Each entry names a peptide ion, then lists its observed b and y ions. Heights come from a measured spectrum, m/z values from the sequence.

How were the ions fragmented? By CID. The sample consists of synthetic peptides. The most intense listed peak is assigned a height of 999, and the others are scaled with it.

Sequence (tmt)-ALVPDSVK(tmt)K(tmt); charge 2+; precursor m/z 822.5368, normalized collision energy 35
301.207 160 b1
376.276 150 y1
414.291 350 b2
460.321 140 y4²⁺
513.360 500 b3
566.361 100 y6²⁺
615.895 20 y7²⁺
634.903 10 b8²⁺
672.437 40 y8²⁺
725.440 220 b5
733.534 110 y2
812.472 50 b6
832.602 20 y3
911.540 20 b7
919.634 350 y4
1034.661 30 y5
1131.714 999 y6
1230.782 100 y7
1268.798 40 b8
1343.866 60 y8

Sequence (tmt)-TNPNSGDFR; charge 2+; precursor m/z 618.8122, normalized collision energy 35
322.187 739 y2
331.218 20 b1
445.261 70 b2
656.357 20 b4
743.389 10 b5
792.363 50 y7
800.410 10 b6
906.406 30 y8
915.437 999 b7
1062.505 20 b8

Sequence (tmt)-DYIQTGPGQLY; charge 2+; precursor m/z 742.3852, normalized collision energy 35
295.165 143 y2
508.260 143 b2
577.298 571 y5
621.345 999 b3
634.320 856 y6
735.367 214 y7
749.403 785 b4
850.451 928 b5
863.426 713 y8
907.472 713 b6
976.510 71 y9
1061.547 71 b8
1189.605 500 b9

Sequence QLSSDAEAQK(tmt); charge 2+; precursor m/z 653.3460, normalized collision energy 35
242.150 40 b2
329.182 30 b3
376.276 859 y1
388.229 40 y5²⁺
504.334 759 y2
531.241 120 b5
532.775 170 y8²⁺
575.371 999 y3
589.317 30 y9²⁺
602.278 80 b6
704.414 340 y4
731.321 200 b7
775.451 200 y5
802.358 130 b8
890.478 120 y6
930.416 280 b9
977.510 180 y7
1064.542 300 y8

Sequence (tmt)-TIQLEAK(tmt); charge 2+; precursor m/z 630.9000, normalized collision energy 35
331.218 589 b1
345.223 10 y4²⁺
376.276 539 y1
444.302 480 b2
447.313 999 y2
572.361 819 b3
576.355 689 y3
685.445 380 b4
689.440 699 y4
814.487 809 b5
817.498 669 y5
885.524 300 b6
930.582 589 y6